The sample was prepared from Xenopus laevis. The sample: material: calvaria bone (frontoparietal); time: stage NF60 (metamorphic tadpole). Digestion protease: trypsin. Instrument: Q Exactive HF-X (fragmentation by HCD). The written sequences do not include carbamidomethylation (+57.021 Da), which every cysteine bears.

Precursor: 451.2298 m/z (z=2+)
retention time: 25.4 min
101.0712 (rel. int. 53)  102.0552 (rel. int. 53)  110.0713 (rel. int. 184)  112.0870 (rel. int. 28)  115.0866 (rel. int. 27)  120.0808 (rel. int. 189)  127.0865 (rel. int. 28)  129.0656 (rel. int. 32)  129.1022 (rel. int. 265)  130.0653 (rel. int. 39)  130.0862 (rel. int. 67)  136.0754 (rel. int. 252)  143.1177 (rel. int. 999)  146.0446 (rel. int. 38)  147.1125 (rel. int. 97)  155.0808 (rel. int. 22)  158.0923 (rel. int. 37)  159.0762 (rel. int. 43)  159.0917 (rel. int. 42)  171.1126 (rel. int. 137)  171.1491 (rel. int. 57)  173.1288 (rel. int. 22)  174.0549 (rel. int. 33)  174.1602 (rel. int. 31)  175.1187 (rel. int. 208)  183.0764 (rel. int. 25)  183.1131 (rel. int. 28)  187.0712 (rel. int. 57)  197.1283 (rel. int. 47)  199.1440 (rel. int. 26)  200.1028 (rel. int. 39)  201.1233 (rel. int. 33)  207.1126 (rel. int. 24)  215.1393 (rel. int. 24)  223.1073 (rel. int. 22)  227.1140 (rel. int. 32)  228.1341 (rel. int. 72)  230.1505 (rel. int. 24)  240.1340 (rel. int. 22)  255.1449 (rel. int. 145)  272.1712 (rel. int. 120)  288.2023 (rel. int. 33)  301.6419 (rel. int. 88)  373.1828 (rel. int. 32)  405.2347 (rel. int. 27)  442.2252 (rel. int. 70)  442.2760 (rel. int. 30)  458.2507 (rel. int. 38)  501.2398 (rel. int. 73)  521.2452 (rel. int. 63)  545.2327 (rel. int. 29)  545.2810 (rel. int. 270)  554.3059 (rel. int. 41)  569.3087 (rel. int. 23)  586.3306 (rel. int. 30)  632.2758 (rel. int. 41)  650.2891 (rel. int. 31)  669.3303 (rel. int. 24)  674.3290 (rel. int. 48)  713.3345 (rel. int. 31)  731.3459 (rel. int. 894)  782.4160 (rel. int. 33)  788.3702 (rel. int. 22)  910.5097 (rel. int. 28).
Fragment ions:
y1: 175.1187
y2: 272.1712
y3: 458.2507
y4: 545.2810
y5: 674.3290
y6: 731.3459
b2: 171.1126
b3: 228.1341
y1-NH3: 158.0923
y2-NH3: 255.1449
y6-H2O: 713.3345
a2: 143.1177
prec-H2O++: 442.2252
int(GE-CO): 159.0762
int(GE): 187.0712
immonium E: 102.0552
immonium R-NH3: 112.0870
immonium W: 159.0917
Top candidate: GIGESWPR
Confidence: almost certain
PTMs: none; Elemental formula: C40H60N12O12; Intensity explained: 58%; Backbone bonds with an ion: 6 of 7; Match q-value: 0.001; Protein: Hepatocyte growth factor activator (hgfac.L, A0A974DXW0); Location: 159-166; Observed mass: 900.445 Da; Peptide ends: one end was not made by the enzyme